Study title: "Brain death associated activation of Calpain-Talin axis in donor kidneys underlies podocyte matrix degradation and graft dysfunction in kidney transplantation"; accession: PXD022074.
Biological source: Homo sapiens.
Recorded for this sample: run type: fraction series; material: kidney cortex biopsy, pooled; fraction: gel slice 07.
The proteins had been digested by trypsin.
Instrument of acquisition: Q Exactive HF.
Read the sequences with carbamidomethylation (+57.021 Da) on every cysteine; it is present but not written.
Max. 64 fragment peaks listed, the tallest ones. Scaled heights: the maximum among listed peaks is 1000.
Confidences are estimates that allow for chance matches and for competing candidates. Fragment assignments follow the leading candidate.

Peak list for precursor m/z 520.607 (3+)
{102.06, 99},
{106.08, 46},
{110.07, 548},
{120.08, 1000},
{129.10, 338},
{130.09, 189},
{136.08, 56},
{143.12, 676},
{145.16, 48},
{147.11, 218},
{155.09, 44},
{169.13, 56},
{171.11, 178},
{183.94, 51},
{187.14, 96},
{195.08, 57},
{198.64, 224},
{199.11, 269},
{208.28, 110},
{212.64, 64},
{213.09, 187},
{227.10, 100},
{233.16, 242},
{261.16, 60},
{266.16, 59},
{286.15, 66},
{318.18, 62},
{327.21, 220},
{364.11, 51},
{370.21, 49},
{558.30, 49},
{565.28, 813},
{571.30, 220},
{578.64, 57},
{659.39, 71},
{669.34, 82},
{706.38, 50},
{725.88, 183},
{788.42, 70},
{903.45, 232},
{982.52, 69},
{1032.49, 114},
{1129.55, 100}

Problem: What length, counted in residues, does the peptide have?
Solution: 13 residues long.

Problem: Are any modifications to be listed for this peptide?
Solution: None to report.

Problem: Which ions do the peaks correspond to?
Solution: 147.11 y1+ +K, 659.39 y5+, 788.42 y6+ +E, 903.45 y7+ +D, 1032.49 y8+ +E, 1129.55 y9+ +P, 565.28 y9++, 171.11 b2+ +GL, 318.18 b3+ +F, 129.10 y1-H2O+, 130.09 y1-NH3+, 143.12 a2+, 199.11 PE-CO internal, 227.10 PE internal, 233.16 LF-CO internal, 261.16 LF internal, 102.06 imm(E), 120.08 imm(F)

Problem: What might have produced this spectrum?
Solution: GLFLPEDENLREK, 99%

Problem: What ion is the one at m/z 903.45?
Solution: m/z: 903.45 | Ion: y7+ | Description: the last 7 residues (DENLREK), charge 1+